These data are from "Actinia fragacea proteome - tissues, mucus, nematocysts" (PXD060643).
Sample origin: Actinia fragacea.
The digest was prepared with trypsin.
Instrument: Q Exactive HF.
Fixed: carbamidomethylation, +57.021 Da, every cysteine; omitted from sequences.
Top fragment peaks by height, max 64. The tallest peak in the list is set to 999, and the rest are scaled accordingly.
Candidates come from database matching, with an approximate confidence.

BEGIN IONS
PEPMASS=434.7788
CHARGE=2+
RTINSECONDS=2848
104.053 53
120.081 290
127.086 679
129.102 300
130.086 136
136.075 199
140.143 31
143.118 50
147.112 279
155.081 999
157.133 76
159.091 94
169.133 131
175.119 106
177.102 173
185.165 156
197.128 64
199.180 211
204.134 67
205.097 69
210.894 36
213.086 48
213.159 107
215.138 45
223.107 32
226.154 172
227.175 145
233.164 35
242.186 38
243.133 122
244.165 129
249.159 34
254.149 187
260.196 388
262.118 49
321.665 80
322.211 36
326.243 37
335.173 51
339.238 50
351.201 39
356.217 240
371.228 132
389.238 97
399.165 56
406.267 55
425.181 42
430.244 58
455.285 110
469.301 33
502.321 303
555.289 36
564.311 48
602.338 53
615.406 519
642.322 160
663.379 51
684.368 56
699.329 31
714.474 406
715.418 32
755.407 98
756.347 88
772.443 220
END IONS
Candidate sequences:
1) GPVLLEIK | secure, 99%
Formula: C41H73N9O11 | Share of listed intensity explained: 68% | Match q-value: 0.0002 | Protein: 2-hydroxyacyl-CoA lyase 2 (LOC116287539, A0A6P8H390) | Location: 412-419 | Observed mass: 867.543 Da | Stretches of unproven order: none
Marked peaks: b2 (155.08), a2 (127.09), y5 (615.41), y6 (714.47), y2 (260.20), y4 (502.32), y1-H2O (129.10), y1 (147.11), internal LLE (356.22), internal LL-CO (199.18), b3 (254.15), a3 (226.15), internal VL-CO (185.17), internal LL (227.18), y1-NH3 (130.09), y3-H2O (371.23), internal PV-CO (169.13), internal LE (243.13), internal VLLE (455.29), internal VL (213.16), y3 (389.24), internal PV (197.13), y7²⁺ (406.27), internal LE-CO (215.14), y2-H2O (242.19), internal VLL (326.24), internal LLEI (469.30)